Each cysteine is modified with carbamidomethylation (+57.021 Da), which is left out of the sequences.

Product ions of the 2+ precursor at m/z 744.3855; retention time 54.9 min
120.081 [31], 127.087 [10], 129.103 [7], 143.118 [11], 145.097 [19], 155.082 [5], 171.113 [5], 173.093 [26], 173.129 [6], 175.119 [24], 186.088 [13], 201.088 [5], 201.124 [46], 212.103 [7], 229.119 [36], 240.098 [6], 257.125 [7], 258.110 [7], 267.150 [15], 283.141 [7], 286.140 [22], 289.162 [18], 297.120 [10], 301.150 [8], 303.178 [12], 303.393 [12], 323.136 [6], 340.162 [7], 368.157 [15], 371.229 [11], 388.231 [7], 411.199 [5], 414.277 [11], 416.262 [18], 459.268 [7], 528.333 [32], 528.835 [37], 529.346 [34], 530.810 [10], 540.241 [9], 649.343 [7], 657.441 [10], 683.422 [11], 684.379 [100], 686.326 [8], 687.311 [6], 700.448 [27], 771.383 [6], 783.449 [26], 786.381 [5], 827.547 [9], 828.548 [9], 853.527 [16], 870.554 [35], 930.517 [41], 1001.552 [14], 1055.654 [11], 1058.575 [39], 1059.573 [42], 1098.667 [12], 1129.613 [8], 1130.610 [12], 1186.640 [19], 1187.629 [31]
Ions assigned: nothing assigned
Peptide: no reliable match

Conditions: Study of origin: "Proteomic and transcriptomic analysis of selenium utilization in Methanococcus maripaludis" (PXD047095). Species: Methanococcus maripaludis. Experimental condition: strain: JJ (DSM 2067); genome: CP026606; material: cells; medium: McSe medium. Protease for the digest: trypsin. Fragmentation was carried out by HCD, with Q Exactive as the instrument.